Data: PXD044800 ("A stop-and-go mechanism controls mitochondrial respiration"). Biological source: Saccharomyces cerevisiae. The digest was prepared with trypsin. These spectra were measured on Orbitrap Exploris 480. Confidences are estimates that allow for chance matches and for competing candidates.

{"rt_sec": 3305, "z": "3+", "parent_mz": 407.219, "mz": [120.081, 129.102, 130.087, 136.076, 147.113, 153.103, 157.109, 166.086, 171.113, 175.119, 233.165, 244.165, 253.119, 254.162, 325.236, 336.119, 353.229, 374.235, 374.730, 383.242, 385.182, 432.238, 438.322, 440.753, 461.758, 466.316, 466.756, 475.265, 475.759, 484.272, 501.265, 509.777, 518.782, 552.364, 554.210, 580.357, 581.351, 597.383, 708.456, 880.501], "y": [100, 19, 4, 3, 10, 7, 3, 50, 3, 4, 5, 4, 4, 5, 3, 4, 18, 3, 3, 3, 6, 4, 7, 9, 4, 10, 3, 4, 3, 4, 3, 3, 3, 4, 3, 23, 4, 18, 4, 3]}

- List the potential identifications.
  RPVLNKGDSSF (99%)

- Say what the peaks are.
  - 166.086: y1+
- 253.119: y2+
- 254.162: b2+
- 353.229: b3+
- 466.316: b4+
- 580.357: b5+
- 708.456: b6+
- 383.242: b7++
- 880.501: b8+
- 440.753: b8++
- 484.272: b9++
- 374.235: b7-H2O++
- 374.730: b7-NH3++
- 432.238: b8-NH3++
- 475.265: b9-H2O++
- 475.759: b9-NH3++
- 518.782: b10-H2O++
- 325.236: a3+
- 438.322: a4+
- 552.364: a5+
- 120.081: imm(F)

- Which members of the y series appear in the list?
  y1 and y2.

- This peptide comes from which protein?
  Cytochrome c oxidase subunit 5A, mitochondrial (COX5A, P00424), residues 84 to 94.